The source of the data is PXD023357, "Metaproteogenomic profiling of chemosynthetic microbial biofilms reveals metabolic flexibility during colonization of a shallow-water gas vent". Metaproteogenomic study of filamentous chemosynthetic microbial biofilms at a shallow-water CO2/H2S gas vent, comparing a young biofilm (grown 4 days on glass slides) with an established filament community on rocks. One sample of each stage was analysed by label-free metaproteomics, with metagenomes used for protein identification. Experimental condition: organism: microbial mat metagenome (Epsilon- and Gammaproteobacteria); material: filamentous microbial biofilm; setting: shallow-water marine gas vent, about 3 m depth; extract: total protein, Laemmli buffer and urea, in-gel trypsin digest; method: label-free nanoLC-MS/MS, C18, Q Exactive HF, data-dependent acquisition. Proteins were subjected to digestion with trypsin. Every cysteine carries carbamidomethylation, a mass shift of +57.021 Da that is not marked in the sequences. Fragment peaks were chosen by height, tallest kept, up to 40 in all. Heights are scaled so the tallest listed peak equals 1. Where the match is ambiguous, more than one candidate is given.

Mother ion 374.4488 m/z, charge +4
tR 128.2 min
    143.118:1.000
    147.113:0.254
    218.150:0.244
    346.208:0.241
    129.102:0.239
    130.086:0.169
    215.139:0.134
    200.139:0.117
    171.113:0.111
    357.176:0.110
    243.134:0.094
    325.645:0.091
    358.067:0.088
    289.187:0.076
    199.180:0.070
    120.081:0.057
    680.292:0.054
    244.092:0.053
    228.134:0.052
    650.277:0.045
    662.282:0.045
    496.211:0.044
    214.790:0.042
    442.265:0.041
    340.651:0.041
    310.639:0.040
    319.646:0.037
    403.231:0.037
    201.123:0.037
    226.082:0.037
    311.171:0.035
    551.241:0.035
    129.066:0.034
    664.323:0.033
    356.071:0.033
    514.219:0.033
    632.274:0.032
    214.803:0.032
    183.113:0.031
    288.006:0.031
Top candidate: GILENIIPSSTGAAK, carrying an aluminium ion in place of three protons (+23.958 Da) at an undetermined site
ID confidence: 90%
Runners-up: none
Measured neutral mass: 1493.766 Da
Assigned peaks: y1 = 147.11; y2 = 218.15; y3 = 289.19; y4 = 346.21; b2 = 171.11; b5 = 551.24; b6 = 664.32; y1-18 = 129.10; y1-17 = 130.09; y2-18 = 200.14; y2-17 = 201.12; a2 = 143.12; GA internal = 129.07; NI internal = 228.13